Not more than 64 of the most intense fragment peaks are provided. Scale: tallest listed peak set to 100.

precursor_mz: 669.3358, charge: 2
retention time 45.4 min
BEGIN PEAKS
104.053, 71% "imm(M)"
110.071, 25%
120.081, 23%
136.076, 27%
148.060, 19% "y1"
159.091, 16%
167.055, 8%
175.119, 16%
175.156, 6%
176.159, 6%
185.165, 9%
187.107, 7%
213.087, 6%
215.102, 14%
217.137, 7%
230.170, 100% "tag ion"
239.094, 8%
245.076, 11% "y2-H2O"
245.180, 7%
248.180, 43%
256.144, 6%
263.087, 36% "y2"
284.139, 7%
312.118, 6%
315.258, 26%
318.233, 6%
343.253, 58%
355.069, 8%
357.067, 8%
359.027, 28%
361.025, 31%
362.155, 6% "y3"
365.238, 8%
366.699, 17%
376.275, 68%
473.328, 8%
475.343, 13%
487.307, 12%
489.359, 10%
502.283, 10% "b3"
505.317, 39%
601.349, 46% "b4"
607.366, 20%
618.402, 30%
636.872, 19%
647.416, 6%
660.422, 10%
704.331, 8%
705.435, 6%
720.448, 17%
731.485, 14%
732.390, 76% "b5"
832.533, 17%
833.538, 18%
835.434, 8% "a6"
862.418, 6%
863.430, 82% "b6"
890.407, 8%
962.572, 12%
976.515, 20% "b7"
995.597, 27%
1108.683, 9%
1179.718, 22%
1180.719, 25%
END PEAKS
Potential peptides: {"[TMT6plex]-ASNVMMIVDE": "secure, 99%"}
Modifications: a TMT 6/10/11-plex tag on the N-terminus
Molecular formula: C53[13C]4H97N12[15N]O19S2
Error: +0.1 ppm
Share of listed intensity explained: 36%
Cleavages seen: 7 of 9
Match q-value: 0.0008
Taxon: Oceanidesulfovibrio marinus
Apparently also in the isolation window: [TMT6plex]-LYTIIEK[TMT6plex], charge 2, m/z 669.43; its peaks: y1 376.275, y2 505.317, b3 607.366, y3 618.402, b4 720.448, y4 731.485, y5 832.533, b6 962.572, y6 995.597

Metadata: The sample analysed here came from Oceanidesulfovibrio marinus. Conditions of this sample: run type: fraction series; strain: CS1; material: cells. The digest was prepared with trypsin. The instrument in this experiment was Q Exactive Plus; ions were fragmented by HCD.